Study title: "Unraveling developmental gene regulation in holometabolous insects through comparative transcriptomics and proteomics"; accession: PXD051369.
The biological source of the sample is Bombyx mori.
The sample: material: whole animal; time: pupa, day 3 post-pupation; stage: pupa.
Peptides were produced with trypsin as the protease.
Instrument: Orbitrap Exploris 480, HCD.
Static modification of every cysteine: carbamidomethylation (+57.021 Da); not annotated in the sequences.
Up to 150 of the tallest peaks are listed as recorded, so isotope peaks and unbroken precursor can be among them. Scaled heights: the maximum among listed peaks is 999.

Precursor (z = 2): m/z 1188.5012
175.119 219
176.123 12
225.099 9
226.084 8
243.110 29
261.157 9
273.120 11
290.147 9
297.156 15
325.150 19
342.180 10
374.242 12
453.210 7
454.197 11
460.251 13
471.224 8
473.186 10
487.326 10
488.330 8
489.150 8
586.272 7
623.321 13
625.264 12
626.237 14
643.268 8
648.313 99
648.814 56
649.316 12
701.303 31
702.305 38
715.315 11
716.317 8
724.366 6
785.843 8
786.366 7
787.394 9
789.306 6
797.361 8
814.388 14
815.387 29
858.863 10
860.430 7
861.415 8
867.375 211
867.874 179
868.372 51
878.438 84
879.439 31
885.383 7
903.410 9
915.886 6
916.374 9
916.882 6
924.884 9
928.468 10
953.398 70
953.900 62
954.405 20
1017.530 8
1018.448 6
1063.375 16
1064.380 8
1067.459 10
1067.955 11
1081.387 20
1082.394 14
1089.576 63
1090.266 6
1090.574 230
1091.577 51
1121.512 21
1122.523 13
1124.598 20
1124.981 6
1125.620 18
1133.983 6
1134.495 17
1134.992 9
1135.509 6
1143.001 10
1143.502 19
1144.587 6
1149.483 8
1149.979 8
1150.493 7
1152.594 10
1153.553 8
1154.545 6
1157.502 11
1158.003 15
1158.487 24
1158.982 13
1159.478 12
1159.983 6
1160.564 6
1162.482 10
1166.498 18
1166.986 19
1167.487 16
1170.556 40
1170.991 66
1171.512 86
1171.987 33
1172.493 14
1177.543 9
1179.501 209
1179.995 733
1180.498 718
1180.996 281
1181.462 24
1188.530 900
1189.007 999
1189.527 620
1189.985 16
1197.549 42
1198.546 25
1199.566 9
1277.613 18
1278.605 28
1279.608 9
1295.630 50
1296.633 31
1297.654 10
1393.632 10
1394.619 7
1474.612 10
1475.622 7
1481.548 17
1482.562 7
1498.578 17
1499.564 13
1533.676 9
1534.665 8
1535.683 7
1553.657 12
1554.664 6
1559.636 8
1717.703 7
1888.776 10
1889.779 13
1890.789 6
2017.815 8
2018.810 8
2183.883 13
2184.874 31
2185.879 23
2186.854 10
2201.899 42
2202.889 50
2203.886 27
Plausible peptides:
1. QNVEGDYCDTCRPGTYGLDR | firm
Molecular formula: C96H146N30O37S2 | Monoisotopic mass: 2374.9907 Da | Precursor error: -1.2 ppm | Share of listed intensity explained: 49% | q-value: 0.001 | Precursor neutral mass: 2374.988 Da
Fragment ions: [(175.12, "y1+"), (176.12, "y1+ iso1"), (225.10, "b2-H2O+"), (226.08, "b2-NH3+"), (243.11, "b2+"), (273.12, "y2-NH3+"), (290.15, "y2+"), (325.15, "b3-NH3+"), (342.18, "b3+"), (453.21, "b4-H2O+"), (454.20, "b4-NH3+"), (460.25, "y4+"), (471.22, "b4+"), (623.32, "y5+"), (625.26, "b6-H2O+"), (626.24, "b6-NH3+"), (643.27, "b6+"), (648.31, "y11++"), (648.81, "y11++ iso1"), (649.32, "y11++ iso2"), (724.37, "y6+"), (785.84, "y13++"), (789.31, "b7-NH3+"), (858.86, "y14-NH3++"), (860.43, "y8-H2O+"), (861.42, "y8-NH3+"), (867.38, "y14++"), (867.87, "y14++ iso1"), (868.37, "y14++ iso2"), (878.44, "y8+"), (879.44, "y8+ iso1"), (915.89, "y15-H2O++"), (916.37, "y15-NH3++"), (916.88, "y15-NH3++ iso1"), (924.88, "y15++"), (953.40, "y16++"), (953.90, "y16++ iso1"), (954.41, "y16++ iso2"), (1017.53, "y9-NH3+"), (1063.38, "b9-H2O+"), (1064.38, "b9-H2O+ iso1"), (1067.46, "y18++"), (1067.96, "y18++ iso1"), (1081.39, "b9+"), (1082.39, "b9+ iso1"), (1177.54, "y10-NH3+"), (1179.50, "p-H2O++"), (1180.00, "p-NH3++"), (1180.50, "p-NH3++ iso1"), (1181.00, "p-NH3++ iso2"), (1277.61, "y11-H2O+"), (1278.61, "y11-NH3+"), (1279.61, "y11-NH3+ iso1"), (1295.63, "y11+"), (1296.63, "y11+ iso1"), (1393.63, "y12-NH3+"), (1481.55, "b12-NH3+"), (1482.56, "b12-NH3+ iso1"), (1498.58, "b12+"), (1553.66, "y13-NH3+"), (1554.66, "y13-NH3+ iso1"), (1888.78, "y16-NH3+"), (1889.78, "y16-NH3+ iso1"), (1890.79, "y16-NH3+ iso2"), (2017.82, "y17-NH3+"), (2018.81, "y17-NH3+ iso1"), (2183.88, "b19-H2O+"), (2184.87, "b19-NH3+"), (2185.88, "b19-NH3+ iso1"), (2201.90, "b19+"), (2202.89, "b19+ iso1"), (2203.89, "b19+ iso2")]